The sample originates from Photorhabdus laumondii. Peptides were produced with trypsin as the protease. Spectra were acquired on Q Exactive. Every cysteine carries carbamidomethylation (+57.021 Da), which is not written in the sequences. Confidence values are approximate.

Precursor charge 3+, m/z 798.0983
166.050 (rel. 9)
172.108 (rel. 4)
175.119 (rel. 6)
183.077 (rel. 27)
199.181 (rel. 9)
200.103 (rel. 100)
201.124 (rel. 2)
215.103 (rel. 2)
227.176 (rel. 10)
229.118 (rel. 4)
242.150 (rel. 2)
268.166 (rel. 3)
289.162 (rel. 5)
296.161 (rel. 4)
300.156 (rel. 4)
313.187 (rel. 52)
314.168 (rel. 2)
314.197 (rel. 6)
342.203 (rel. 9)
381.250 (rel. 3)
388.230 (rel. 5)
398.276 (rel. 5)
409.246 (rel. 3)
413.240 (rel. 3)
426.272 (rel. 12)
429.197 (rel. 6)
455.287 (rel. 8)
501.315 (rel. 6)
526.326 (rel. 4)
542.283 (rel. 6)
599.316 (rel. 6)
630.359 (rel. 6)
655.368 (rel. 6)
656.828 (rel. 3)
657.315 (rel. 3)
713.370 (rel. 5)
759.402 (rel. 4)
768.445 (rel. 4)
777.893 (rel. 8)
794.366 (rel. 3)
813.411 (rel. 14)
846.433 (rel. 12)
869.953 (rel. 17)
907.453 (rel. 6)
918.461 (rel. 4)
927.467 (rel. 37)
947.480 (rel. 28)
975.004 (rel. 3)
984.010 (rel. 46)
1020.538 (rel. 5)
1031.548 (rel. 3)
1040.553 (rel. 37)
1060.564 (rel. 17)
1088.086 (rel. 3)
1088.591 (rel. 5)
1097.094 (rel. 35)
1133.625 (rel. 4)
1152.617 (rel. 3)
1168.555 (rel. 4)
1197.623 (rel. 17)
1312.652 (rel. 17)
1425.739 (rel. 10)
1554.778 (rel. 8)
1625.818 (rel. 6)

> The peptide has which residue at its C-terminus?
Residue: arginine (R).

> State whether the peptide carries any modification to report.
No, none to report.

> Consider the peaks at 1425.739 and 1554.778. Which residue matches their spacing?
Gap: 129.039 | Match: glutamate (E) | Residue mass: 129.043

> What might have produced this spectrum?
AQLLIDLAELDHLTSEELVNR
P(correct): 0.99

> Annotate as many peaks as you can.
200.103 -> b2; 313.187 -> b3; 984.010 -> y17^2; 1040.553 -> y18^2; 927.467 -> y16^2; 1097.094 -> y19^2; 947.480 -> y8; 183.077 -> b2-NH3; 1312.652 -> y11; 1197.623 -> y10; 869.953 -> y15^2; 1060.564 -> y9; 813.411 -> y14^2; 426.272 -> b4; 846.433 -> y7; 227.176 -> int LL; 1425.739 -> y12; 342.203 -> int LID; 199.181 -> int LL-CO; 777.893 -> y13^2; 1554.778 -> y13; 455.287 -> int LLID; 1625.818 -> y14; 630.359 -> y5; 501.315 -> y4; 175.119 -> y1; 429.197 -> int DLAE; 599.316 -> y10^2; 289.162 -> y2; 713.370 -> y12^2; 1088.591 -> y19-H2O^2+i; 388.230 -> y3; 398.276 -> a4; 918.461 -> y16-H2O^2; 296.161 -> b3-NH3; 300.156 -> int DLA; 172.108 -> a2; 759.402 -> y6; 229.118 -> int ID; 975.004 -> y17-H2O^2; 413.240 -> int IDLA; 1031.548 -> y18-H2O^2; 409.246 -> b4-NH3; 656.828 -> y11^2; 1088.086 -> y19-H2O^2; 1152.617 -> y20-NH3^2; 242.150 -> int QL; 201.124 -> int ID-CO; 314.168 -> int LAE

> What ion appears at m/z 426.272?
At m/z 426.272: b4, corresponding to the first 4 residues (AQLL), charge 1+.

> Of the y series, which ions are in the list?
y1, y2, y3, y4, y5, y6, y7, y8, y9, y10, y11, y12, y13, y14, y15, y16, y17, y18 and y19.

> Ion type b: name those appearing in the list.
b2, b3 and b4.

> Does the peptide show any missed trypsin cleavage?
None were missed.